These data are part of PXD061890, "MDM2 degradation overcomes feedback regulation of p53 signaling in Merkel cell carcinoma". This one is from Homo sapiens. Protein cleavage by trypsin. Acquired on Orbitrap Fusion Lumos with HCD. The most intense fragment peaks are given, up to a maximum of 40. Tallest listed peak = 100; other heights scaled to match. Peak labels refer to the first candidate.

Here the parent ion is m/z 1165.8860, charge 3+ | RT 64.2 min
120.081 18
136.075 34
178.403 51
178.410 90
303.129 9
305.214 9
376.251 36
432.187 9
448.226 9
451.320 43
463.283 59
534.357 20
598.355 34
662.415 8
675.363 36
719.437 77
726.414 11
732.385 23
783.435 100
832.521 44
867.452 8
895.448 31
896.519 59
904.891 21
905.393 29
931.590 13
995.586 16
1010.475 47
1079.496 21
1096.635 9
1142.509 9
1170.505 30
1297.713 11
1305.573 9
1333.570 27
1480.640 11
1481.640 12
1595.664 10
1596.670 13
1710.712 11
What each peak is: y(1) +K(tmtpro) at 451.32, y(2) +M(ox) at 598.36, y(3) +Q at 726.41, y(4) +G at 783.44, y(5) +I at 896.52, y(6) +V at 995.59, y(7) +T at 1096.64, y(9) +SN at 1297.71, b(1) +(tmtpro)-A at 376.25, b(2) +S at 463.28, b(4) +PD at 675.36, b(5) +G at 732.39, b(6) +Y at 895.45, b(7) +D at 1010.48, b(8) +C(cam) at 1170.51, b(9) +Y at 1333.57, b(10) +F at 1480.64, b(11) +D at 1595.66, y(2)-CH4SO at 534.36, y(3)-CH4SO at 662.42, y(4)-CH4SO at 719.44, y(5)-CH4SO at 832.52, y(6)-CH4SO at 931.59, a(6) at 867.45, a(8) at 1142.51, a(9) at 1305.57, internal SNT at 303.13, Imm-F at 120.08, Imm-Y at 136.08, whole tag at 305.21, b(10) M+1 at 1481.64, b(11) M+1 at 1596.67
Call: (tmtpro)-ASPDGYDC(cam)YFDNVGGEFSNTVIGQM(ox)K(tmtpro), probability 99%
PTMs: a TMTpro tag on the N-terminus, carbamidomethylation on C8, oxidation on M25 and a TMTpro tag on K26
Mass error: +3.0 ppm
Intensity explained: 79%
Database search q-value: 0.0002